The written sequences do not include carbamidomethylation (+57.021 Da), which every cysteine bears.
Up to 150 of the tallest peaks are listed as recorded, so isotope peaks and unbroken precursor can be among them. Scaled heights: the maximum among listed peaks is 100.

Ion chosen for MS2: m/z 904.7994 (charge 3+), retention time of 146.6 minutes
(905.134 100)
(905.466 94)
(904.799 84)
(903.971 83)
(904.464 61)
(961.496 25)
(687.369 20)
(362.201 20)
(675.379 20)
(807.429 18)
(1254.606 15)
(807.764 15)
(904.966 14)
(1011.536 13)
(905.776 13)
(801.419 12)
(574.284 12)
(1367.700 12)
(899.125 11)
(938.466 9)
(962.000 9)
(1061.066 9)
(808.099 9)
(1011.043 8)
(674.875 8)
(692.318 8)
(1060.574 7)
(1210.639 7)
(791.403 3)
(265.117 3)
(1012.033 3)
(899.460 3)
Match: YEN[Deamidated]GKVVGIDAVVLSTQHNPEVSQK
Reliability: 0.95
Alternative assignments: none found
Mods: deamidation on N3; Molecular formula: C118H190N32O41; Monoisotopic mass: 2711.3766 Da; Mass error: -0.1 ppm; Matched intensity: 70%; Cleavages seen: 12 of 24; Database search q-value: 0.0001; Neutral mass: 2711.376 Da; Residues whose order the peaks leave open: Y1-E2, N3-K5, G8-I9, D10-A11, S15-Q17, P20-V22, S23-K25
What each peak is: 265.117 a2, 362.201 y3, 574.284 b11^2, 687.369 y6, 692.318 b6, 791.403 b7, 801.419 y7, 807.429 y23^3, 807.764 y23^3 iso1, 808.099 y23^3 iso2, 899.125 p-NH3^3, 899.460 p-NH3^3 iso1, 904.799 p^3, 905.134 p^3 iso1, 905.466 p^3 iso2, 938.466 y8, 961.496 b9, 1011.043 y19^2, 1011.536 y19^2 iso1, 1012.033 y19^2 iso2, 1060.574 y20^2, 1210.639 y23^2, 1254.606 y11, 1367.700 y12

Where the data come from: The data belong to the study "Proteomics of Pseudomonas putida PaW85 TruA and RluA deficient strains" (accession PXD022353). The specimen is from Pseudomonas putida KT2440. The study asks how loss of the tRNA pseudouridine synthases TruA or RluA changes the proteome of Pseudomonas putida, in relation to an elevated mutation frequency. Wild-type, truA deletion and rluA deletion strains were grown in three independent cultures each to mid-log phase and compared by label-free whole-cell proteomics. Recorded for this sample: strain: PaW85 (KT2440 isogenic); material: whole cells; genotype: rluA deletion; medium: M9 glucose + casamino acids; time: mid-log phase. Enzyme: trypsin. The mass spectrometer was LTQ Orbitrap XL.